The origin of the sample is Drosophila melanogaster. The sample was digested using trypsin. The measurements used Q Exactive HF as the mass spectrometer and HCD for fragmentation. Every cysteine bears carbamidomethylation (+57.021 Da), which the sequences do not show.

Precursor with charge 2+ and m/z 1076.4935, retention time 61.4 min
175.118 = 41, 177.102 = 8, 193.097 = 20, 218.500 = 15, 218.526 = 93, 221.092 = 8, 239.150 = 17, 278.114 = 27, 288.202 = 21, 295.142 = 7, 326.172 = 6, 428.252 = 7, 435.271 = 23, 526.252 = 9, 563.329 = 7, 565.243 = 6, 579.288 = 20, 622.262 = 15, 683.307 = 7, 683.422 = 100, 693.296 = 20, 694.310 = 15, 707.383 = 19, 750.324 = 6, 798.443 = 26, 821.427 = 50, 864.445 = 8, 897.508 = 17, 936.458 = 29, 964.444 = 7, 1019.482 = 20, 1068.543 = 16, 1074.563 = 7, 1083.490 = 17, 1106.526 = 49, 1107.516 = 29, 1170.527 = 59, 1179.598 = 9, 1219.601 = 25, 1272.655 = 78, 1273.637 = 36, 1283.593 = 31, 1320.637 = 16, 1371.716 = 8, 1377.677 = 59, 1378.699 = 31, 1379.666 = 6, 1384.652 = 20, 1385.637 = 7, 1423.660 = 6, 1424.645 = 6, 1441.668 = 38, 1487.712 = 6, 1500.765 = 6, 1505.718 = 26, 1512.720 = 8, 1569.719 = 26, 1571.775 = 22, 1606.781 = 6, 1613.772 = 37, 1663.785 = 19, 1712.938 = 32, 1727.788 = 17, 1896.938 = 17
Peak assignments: [(175.118, "y1 +R"), (288.202, "y2 +L"), (435.271, "y3 +F"), (563.329, "y4 +Q"), (707.383, "y6 +GS"), (821.427, "y7 +N"), (936.458, "y8 +D"), (1083.490, "y9 +M(ox)"), (1170.527, "y10 +S"), (1283.593, "y11 +L"), (1384.652, "y12 +T"), (1441.668, "y13 +G"), (1512.720, "y14 +A"), (1569.719, "y15 +G"), (1727.788, "y17 +GT"), (221.092, "b2 +GY"), (278.114, "b3 +G"), (1019.482, "y9-64"), (1106.526, "y10-64"), (1219.601, "y11-64"), (1377.677, "y13-64"), (1423.660, "y13-18"), (1424.645, "y13-17"), (1606.781, "y16-64"), (565.243, "b6-18"), (622.262, "b7-18"), (693.296, "b8-18"), (750.324, "b9-18"), (964.444, "b11-18"), (193.097, "a2")]
Call: GYGFGTGAGTLSM(ox)DNGSQFLR
Reliability: high, 99%
Modified residues: oxidation on M13; Molecular formula: C92H138N26O32S; Calculated monoisotopic mass: 2150.9691 Da; Precursor mass error: +1.5 ppm; Share of listed intensity explained: 47%; Cleavages seen: 17 of 20; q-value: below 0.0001; Neutral mass: 2150.972 Da; Residues whose order the peaks leave open: G1-Y2, G5-T6, G16-S17
Likely also present: QKPEVAEVPTPGILDAGEFR, 2+, precursor 1077.07. Ions: y5 579.288, y10 1074.563, y12 1272.655, y14 1500.765